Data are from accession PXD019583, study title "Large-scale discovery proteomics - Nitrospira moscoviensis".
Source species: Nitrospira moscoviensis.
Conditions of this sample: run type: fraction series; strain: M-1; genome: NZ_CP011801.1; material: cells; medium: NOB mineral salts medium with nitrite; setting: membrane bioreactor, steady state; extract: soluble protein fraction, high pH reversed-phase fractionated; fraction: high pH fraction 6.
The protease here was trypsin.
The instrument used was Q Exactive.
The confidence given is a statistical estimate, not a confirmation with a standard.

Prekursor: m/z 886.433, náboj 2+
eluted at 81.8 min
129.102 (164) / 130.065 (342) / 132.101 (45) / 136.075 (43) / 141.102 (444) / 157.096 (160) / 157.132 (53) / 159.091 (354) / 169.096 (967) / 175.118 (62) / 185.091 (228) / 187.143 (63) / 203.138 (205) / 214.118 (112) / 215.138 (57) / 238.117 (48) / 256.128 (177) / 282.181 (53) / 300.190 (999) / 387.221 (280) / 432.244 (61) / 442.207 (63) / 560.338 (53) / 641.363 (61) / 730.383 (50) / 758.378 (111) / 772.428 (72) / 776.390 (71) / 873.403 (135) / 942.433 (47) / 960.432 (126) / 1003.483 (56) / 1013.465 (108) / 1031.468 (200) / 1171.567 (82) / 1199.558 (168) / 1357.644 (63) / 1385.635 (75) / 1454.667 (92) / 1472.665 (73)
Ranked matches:
- ITFTGTHN[Deamidated]SAPAWSPAL - near certain
Mods: deamidation on N8
Formula: C81H118N20O25
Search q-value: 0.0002
From protein: Protein TolB (tolB, A0A0K2GGW8)
Residues: 426-442
Organism: Nitrospira moscoviensis
Precursor neutral mass: 1770.851 Da
Stretches of unproven order: I1-T2, F3-H7, P11-A12
Peak identities: 132.10 = y1 +L | 203.14 = y2 +A | 300.19 = y3 +P | 387.22 = y4 +S | 215.14 = b2 +IT | 758.38 = b7 | 873.40 = b8 +N[Deamidated] | 960.43 = b9 +S | 1031.47 = b10 +A | 1199.56 = b12 +PA | 1385.64 = b13 +W | 1472.67 = b14 +S | 282.18 = y3-18 | 942.43 = b9-18 | 1013.47 = b10-18 | 1454.67 = b14-18 | 187.14 = a2 | 730.38 = a7 | 1003.48 = a10 | 1171.57 = a12 | 1357.64 = a13 | 141.10 = int. AP-28 | 157.10 = int. SP-28 | 169.10 = int. AP | 185.09 = int. SP | 238.12 = int. SAP-18 | 256.13 = int. SAP | 442.21 = int. PAWS | 159.09 = imm W